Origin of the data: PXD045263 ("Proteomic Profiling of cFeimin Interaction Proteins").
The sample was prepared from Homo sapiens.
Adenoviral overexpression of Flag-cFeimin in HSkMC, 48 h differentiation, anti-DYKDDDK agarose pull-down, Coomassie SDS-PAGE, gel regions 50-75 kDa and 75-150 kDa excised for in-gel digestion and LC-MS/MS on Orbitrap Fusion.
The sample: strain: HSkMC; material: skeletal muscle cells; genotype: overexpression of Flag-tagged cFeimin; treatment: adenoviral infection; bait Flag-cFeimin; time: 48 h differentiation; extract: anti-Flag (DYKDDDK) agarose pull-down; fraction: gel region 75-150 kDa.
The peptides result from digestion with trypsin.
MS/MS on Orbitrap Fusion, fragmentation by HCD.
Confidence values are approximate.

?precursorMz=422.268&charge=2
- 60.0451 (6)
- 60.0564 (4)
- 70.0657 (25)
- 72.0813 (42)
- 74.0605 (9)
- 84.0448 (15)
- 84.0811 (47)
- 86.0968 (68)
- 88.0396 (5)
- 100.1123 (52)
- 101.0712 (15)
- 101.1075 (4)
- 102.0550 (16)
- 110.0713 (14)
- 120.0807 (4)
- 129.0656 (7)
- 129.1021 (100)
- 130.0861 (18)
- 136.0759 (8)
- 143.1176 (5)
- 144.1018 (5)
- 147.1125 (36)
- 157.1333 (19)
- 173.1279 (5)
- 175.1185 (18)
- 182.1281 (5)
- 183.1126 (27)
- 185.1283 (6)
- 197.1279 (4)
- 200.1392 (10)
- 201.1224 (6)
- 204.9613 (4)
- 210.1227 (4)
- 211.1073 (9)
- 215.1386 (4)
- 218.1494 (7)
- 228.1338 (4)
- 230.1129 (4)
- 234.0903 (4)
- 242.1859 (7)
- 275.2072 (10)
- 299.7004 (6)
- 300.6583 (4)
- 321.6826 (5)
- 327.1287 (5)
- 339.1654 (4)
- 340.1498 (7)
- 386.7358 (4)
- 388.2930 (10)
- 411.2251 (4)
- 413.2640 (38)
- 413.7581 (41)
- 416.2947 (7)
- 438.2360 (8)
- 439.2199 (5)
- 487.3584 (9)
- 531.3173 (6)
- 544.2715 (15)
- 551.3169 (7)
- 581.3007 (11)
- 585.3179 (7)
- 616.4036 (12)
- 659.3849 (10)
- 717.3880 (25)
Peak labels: 72.0813 is imm(V) | 84.0448 is imm(E-H2O) | 84.0811 is imm(K-NH3) | 86.0968 is imm(L/I) | 101.0712 is a1 | 101.1075 is imm(K) | 102.0550 is imm(E) | 129.1021 is y1-H2O | 130.0861 is y1-NH3 | 147.1125 is y1 | 200.1392 is a2 | 210.1227 is b2-H2O | 211.1073 is b2-NH3 | 228.1338 is b2 | 275.2072 is y2 | 299.7004 is y5-H2O^2 | 339.1654 is b3-H2O | 340.1498 is b3-NH3 | 388.2930 is y3 | 413.2640 is p-H2O^2 | 413.7581 is p-NH3^2 | 438.2360 is b4-H2O | 439.2199 is b4-NH3 | 487.3584 is y4 | 551.3169 is b5-H2O | 616.4036 is y5
Sequence: QVEVLKK (prob. 99%)
Intensity explained: 60%; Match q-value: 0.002; Source protein: Cingulin (CGN, Q9P2M7); Protein's organism: Homo sapiens; Observed mass: 842.521 Da; Residues the ladder does not order: Q1-V2